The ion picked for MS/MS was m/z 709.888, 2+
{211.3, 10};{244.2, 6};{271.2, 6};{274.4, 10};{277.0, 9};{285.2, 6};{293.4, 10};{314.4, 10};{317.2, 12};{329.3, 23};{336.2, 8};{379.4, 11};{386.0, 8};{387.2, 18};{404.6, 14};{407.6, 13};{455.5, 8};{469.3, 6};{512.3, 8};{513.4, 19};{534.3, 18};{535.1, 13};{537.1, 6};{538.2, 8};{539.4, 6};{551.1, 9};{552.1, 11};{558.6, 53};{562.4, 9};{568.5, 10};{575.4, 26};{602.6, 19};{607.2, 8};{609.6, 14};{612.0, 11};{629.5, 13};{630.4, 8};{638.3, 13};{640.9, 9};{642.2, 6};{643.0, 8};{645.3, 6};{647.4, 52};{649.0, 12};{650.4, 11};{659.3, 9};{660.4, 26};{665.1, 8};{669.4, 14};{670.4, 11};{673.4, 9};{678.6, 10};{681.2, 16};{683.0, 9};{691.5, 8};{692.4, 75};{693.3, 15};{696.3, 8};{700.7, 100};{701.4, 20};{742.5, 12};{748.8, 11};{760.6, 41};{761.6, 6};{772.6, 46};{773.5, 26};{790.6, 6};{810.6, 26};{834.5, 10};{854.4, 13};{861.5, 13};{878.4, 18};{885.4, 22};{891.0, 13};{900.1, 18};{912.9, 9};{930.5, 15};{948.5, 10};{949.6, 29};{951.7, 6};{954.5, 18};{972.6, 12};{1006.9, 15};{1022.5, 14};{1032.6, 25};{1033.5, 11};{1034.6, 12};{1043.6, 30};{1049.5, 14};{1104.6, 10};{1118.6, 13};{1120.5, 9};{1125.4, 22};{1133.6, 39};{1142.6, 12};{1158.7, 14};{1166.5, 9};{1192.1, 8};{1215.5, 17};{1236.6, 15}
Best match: VWTFIITPEANK - very high, 99%
Mods: none | Chemical formula: C68H103N15O18 | Theoretical neutral mass: 1417.7606 Da | Matched intensity: 34% | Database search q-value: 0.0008
Assignments:
  659.3 y6
  772.6 y7
  885.4 y8
  1032.6 y9
  1133.6 y10
  660.4 y11^2
  387.2 b3
  534.3 b4
  647.4 b5
  760.6 b6
  861.5 b7
  1158.7 b10
  244.2 y2-NH3
  742.5 b6-H2O
  558.6 y10-H2O^2 or y5
  700.7 p-H2O^2
  761.6 b6+i
  773.5 y7+i
  1033.5 y9+i

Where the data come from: The study covers Bathymodiolus thermophilus and Bathymodiolus azoricus. Sample conditions: material: gill tissue. Proteins were subjected to digestion with trypsin. MS2 resolution: low (0.5 m/z tolerance).